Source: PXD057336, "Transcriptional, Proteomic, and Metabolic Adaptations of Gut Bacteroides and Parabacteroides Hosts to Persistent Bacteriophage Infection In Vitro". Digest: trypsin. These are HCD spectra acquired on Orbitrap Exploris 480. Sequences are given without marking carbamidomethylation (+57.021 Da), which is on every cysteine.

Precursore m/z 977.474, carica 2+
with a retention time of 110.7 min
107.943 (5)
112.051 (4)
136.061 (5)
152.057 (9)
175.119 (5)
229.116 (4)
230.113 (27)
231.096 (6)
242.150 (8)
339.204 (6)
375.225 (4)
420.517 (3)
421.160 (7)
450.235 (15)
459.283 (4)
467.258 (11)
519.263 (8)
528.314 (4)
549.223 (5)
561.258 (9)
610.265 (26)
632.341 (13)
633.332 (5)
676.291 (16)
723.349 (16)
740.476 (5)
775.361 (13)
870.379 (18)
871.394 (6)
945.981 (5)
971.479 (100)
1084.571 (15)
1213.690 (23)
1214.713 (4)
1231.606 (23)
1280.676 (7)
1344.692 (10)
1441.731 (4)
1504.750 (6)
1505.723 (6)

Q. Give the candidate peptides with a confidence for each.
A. (pyro)-QPLQCIM(ox)IPVVDEEQR (confidence 99%)

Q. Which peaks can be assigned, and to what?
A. 971.479 y8, 610.265 b5, 1231.606 y10, 870.379 b7, 676.291 y5, 723.349 b6, 450.235 b4, 1084.571 y9, 775.361 y6, 1344.692 y11, 561.258 y4, 242.150 internal-LQ, 421.160 internal-CIM(ox), 1505.723 b13-NH3, 339.204 internal-PLQ, 175.119 y1

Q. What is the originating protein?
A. Isoleucine--tRNA ligase (ileS, A0A6N2TT18, Bacteroides intestinalis), residues 924 to 939.

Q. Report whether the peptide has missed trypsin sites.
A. Zero missed sites.

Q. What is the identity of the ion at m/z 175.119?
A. The peak at m/z 175.119 belongs to y1, i.e. the last residue (R), charge 1+.

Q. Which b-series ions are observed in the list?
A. b4, b5, b6 and b7.